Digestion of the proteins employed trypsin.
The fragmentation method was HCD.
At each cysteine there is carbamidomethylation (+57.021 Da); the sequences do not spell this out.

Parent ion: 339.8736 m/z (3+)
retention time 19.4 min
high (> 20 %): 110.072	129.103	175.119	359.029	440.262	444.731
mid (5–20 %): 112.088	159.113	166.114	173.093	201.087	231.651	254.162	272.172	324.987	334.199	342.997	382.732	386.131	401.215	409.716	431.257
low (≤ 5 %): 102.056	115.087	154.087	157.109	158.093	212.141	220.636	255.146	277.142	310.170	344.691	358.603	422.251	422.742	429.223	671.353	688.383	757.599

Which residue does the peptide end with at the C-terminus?
Residue: arginine (R).

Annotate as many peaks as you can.
175.12: y1 +R
272.17: y2 +P
440.26: y4 +PA
220.64: y4²⁺
382.73: y7²⁺ +PAR
431.26: y8²⁺ +P
254.16: b2 +RP
422.25: b4 +PA
157.11: y1-H2O
158.09: y1-NH3
255.15: y2-NH3
422.74: y8-NH3²⁺
112.09: imm. R-NH3

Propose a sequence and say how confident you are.
- RPPARPAPR, probability 99%

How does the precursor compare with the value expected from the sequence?
The error is -0.2 ppm relative to the theoretical m/z of 339.8737.

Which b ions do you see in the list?
b2 and b4.

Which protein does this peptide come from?
Nuclear envelope pore membrane protein POM 121 (POM121, Q96HA1, Homo sapiens), residues 165 to 173 (other genes whose proteins hold it: 1).

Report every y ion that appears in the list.
y1, y2, y4, y7 and y8.